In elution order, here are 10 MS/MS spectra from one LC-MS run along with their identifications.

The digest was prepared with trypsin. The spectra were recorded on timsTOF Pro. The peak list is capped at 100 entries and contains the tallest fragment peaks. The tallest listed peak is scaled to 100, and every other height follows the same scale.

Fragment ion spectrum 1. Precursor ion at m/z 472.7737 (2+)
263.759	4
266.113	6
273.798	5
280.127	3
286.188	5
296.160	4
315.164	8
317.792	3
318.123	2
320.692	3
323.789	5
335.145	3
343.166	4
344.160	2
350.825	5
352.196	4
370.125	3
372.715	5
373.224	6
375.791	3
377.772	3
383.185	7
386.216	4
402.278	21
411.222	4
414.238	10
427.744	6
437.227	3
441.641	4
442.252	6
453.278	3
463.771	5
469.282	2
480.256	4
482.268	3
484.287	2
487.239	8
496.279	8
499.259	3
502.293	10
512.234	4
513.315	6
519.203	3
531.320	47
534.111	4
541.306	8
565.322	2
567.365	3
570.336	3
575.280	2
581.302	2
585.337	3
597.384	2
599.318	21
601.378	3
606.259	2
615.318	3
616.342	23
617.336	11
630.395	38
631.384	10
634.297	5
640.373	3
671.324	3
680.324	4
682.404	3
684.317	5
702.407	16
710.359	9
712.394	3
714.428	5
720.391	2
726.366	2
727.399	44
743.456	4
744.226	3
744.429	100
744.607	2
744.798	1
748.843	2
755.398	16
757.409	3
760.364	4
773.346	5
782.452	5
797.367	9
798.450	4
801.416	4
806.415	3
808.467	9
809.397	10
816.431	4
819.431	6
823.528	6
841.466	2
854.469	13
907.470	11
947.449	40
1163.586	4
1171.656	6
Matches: {"TVNVEVRK": "95%"}
Ions assigned:
- y2-17, 286.188
- b3, 315.164
- y6^2, 372.715
- y3, 402.278
- b4, 414.238
- precursor-18^2, 463.771
- int. VEVR, 484.287
- y4-18, 513.315
- y4, 531.320
- y5, 630.395
- y6-17, 727.399
- y6, 744.429
- b7, 798.450

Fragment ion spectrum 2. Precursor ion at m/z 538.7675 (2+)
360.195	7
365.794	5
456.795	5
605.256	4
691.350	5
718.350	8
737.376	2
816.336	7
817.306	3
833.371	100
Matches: {"RFDGEIDPK": "90%"}
Ions assigned:
- b5, 605.256
- b6, 718.350
- b7-17, 816.336
- b7, 833.371

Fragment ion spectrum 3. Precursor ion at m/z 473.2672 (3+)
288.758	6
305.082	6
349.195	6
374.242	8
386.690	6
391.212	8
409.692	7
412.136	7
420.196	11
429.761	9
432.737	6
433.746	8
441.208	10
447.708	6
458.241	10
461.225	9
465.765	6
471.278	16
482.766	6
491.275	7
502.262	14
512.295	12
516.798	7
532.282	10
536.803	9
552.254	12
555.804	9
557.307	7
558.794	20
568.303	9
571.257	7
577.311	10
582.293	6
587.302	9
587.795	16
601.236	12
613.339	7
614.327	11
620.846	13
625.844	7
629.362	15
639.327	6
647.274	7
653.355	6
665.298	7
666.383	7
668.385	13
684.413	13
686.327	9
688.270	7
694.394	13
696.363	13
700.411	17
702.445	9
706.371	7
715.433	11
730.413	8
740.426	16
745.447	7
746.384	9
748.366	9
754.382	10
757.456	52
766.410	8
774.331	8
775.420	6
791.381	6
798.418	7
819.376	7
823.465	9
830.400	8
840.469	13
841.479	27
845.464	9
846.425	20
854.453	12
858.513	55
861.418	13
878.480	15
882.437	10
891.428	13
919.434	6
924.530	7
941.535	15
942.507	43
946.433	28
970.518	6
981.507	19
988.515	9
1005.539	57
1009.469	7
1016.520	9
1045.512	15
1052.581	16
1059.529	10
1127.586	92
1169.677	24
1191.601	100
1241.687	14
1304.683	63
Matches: {"LIGEM[Oxidation]TGGRIQVK": "90%"}
Ions assigned:
- y3, 374.242
- y8^2, 429.761
- y10-18^2, 558.794
- y11-18^2, 587.302
- y11-17^2, 587.795
- y7-17, 740.426
- y7, 757.456
- y8-17, 841.479
- y8, 858.513
- y9-64, 941.535
- y9-17, 988.515
- y9, 1005.539
- y11, 1191.601
- y12, 1304.683

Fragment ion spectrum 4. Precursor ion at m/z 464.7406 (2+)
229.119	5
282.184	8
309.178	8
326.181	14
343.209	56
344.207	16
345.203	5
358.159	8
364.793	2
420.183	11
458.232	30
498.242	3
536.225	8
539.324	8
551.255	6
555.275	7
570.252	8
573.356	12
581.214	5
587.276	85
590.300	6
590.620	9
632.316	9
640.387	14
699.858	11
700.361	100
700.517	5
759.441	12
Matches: {"DLLEDPAR": "99%"}
Ions assigned:
- b2, 229.119
- y3-17, 326.181
- y3, 343.209
- int. LED, 358.159
- y4, 458.232
- y5-17, 570.252
- y5, 587.276
- y6, 700.361

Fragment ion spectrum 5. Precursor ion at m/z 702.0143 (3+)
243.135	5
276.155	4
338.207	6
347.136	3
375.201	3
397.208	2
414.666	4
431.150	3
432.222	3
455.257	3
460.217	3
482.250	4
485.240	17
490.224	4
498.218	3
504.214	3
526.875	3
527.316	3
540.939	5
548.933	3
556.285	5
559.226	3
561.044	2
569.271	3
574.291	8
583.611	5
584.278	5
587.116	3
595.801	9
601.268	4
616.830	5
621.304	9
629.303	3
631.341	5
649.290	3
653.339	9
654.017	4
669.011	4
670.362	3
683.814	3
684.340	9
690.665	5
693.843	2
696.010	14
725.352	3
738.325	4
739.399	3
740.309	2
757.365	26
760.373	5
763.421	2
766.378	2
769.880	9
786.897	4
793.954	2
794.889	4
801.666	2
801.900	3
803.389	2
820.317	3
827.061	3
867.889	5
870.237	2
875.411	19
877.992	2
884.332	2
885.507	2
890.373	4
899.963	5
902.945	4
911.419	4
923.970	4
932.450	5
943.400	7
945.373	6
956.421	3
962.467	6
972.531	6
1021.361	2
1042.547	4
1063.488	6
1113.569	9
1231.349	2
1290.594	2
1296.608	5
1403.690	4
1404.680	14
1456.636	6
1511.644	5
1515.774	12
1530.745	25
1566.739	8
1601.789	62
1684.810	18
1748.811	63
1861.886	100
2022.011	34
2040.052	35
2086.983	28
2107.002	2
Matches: {"EIIM[Oxidation]AQPDM[Oxidation]ASKPAEIAEK": "90%"}
Ions assigned:
- b2, 243.135
- y2, 276.155
- b3-18, 338.207
- int. M[Oxidation]AQ, 347.136
- b4-18, 485.240
- b5-18, 556.285
- b5, 574.291
- y16^3, 583.611
- y11^2, 595.801
- y17^3, 621.304
- b6-18, 684.340
- precursor-18^3, 696.010
- y7-18, 739.399
- y14-17^2, 757.365
- y8, 885.507
- y9, 972.531
- y14, 1530.745
- y15, 1601.789
- y16-64, 1684.810
- y16, 1748.811
- y17, 1861.886

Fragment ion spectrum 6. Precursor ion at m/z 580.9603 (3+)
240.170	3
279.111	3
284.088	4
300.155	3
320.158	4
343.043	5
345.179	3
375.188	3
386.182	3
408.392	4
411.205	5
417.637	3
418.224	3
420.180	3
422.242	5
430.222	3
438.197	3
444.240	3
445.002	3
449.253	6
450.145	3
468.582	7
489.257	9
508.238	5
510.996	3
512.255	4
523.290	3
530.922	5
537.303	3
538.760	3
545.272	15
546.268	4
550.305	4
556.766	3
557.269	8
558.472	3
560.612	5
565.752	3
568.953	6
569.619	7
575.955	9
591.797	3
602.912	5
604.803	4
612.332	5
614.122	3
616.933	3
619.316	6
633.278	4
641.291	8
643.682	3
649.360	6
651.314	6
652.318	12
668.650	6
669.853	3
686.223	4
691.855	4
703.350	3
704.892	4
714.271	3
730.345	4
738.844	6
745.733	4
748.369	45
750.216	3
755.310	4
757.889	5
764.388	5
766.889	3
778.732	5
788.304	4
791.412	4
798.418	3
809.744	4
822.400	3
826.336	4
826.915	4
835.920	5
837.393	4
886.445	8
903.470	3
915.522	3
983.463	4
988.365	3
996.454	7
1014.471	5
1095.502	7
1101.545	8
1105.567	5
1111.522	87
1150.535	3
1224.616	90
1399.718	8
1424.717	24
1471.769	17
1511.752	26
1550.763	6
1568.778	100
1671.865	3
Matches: {"ATGSSILPEHPGFQSGR": "99%"}
Ions assigned:
- b7-18, 612.332
- y6, 651.314
- y7, 748.369
- y9-18, 996.454
- y9, 1014.471
- y10, 1111.522
- y11, 1224.616
- y13, 1424.717
- y14, 1511.752
- y15-18, 1550.763
- y15, 1568.778

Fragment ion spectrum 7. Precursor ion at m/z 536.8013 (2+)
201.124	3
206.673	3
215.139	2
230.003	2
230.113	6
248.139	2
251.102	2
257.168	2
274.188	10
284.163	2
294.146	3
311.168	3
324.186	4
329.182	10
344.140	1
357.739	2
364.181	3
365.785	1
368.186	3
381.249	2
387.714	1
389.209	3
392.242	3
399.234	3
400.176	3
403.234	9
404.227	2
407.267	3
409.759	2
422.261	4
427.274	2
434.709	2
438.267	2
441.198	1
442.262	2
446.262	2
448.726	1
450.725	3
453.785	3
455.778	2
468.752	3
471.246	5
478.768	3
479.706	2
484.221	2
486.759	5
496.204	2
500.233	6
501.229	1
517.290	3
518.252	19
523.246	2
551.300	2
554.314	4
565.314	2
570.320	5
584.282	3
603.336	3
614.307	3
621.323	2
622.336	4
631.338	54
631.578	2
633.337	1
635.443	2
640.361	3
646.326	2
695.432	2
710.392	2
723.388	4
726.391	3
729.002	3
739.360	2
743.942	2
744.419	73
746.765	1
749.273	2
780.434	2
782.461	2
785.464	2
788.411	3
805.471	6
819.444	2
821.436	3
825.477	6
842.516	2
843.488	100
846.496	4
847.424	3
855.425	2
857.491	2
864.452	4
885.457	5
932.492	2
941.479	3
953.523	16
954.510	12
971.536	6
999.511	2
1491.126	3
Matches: {"TQVLLDEVR": "99%"}
Ions assigned:
- b2, 230.113
- y2, 274.188
- b3-18, 311.168
- b3, 329.182
- y3, 403.234
- b4, 442.262
- int. LLDE, 471.246
- y4-17, 501.229
- y4, 518.252
- y5-17, 614.307
- y5, 631.338
- y6, 744.419
- y7-18, 825.477
- y7, 843.488
- y8-18, 953.523
- y8-17, 954.510
- y8, 971.536

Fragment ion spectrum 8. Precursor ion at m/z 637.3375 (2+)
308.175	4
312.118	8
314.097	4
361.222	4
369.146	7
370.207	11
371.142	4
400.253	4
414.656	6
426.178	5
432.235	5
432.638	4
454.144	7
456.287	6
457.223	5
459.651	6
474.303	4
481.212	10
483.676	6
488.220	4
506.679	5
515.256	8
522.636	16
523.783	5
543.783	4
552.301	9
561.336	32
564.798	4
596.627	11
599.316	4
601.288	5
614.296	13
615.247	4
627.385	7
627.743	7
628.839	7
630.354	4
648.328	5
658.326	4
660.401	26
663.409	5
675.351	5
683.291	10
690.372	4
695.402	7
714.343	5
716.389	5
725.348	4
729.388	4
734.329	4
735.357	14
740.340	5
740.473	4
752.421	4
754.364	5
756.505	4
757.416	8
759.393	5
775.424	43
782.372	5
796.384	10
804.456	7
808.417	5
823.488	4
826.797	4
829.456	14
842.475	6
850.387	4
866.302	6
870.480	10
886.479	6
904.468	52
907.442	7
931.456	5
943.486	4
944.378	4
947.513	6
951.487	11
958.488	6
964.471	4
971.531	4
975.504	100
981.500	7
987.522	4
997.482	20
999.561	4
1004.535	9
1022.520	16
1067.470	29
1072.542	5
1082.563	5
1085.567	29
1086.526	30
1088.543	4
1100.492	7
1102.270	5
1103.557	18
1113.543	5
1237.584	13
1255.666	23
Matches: {"GLQAEDVSIVRS": "99%"}
Ions assigned:
- y3, 361.222
- b4, 370.207
- y4-18, 456.287
- y4, 474.303
- y10-17^2, 543.783
- y5, 561.336
- precursor-17^2, 628.839
- y6, 660.401
- y7-18, 757.416
- y7, 775.424
- b8-18, 782.372
- y8, 904.468
- y9-17, 958.488
- y9, 975.504
- y10-18, 1085.567
- y10-17, 1086.526
- y10, 1103.557

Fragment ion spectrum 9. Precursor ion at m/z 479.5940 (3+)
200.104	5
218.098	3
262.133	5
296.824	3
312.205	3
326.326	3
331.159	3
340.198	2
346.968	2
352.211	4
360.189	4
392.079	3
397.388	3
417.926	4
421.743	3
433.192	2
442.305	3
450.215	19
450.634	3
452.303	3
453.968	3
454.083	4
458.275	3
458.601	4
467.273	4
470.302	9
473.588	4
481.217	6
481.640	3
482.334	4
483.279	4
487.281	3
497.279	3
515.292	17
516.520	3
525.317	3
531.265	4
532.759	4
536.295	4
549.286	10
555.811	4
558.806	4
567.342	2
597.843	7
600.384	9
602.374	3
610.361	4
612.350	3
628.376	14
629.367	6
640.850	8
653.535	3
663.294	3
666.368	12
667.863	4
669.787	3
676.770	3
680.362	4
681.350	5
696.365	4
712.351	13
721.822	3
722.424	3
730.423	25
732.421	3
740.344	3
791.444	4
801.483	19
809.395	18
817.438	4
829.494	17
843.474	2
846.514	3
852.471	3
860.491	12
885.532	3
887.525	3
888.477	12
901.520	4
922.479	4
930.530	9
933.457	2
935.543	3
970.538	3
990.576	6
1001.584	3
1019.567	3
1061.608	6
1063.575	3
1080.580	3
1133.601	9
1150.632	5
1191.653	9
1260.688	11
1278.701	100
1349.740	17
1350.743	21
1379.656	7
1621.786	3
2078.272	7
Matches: {"SASIRIPYVTSDK": "99%"}
Ions assigned:
- y3-18, 331.159
- int. PYV, 360.189
- y4-17, 433.192
- y4, 450.215
- precursor-18^3, 473.588
- b5-18, 497.279
- b5, 515.292
- b10-17^2, 536.295
- y5, 549.286
- a6, 600.384
- b6-18, 610.361
- b6, 628.376
- int. PYVTSD, 663.294
- y12-18^2, 666.368
- y6, 712.351
- y7, 809.395
- a8, 860.491
- b8, 888.477
- y8, 922.479
- b9-17, 970.538
- y10, 1191.653
- y11-18, 1260.688
- y11, 1278.701
- y12, 1349.740
- y12 M+1, 1350.743

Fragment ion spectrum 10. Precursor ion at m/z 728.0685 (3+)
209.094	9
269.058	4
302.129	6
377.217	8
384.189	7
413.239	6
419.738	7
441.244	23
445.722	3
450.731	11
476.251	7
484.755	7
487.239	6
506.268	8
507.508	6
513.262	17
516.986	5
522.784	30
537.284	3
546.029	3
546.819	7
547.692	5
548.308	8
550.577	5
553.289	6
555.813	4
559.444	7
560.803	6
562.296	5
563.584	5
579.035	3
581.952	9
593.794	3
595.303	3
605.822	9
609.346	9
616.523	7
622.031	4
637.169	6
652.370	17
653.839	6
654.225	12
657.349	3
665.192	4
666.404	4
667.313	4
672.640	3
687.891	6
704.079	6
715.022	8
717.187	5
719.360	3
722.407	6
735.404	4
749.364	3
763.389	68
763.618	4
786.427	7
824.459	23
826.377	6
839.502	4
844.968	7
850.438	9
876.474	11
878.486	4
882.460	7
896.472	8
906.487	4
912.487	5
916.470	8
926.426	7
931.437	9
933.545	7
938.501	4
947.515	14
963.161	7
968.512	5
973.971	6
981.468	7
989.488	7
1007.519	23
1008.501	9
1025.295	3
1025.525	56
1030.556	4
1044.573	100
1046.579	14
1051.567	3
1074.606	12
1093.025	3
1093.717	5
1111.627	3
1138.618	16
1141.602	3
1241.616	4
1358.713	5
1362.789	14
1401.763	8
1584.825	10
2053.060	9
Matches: {"NKPAAAVTAGSGIPAIPAVDFSK": "99%"}
Ions assigned:
- b8^2, 377.217
- b10^2, 441.244
- b11-17^2, 476.251
- b11^2, 484.755
- b12^2, 513.262
- y10^2, 522.784
- b13-18^2, 560.803
- y5, 595.303
- b14-18^2, 609.346
- b7, 652.370
- b8-18, 735.404
- y7, 763.389
- b9, 824.459
- y8, 876.474
- y9, 947.515
- b11, 968.512
- b12-18, 1007.519
- b12-17, 1008.501
- b12, 1025.525
- y10, 1044.573
- b13, 1138.618
- y14, 1358.713
- b16-18, 1401.763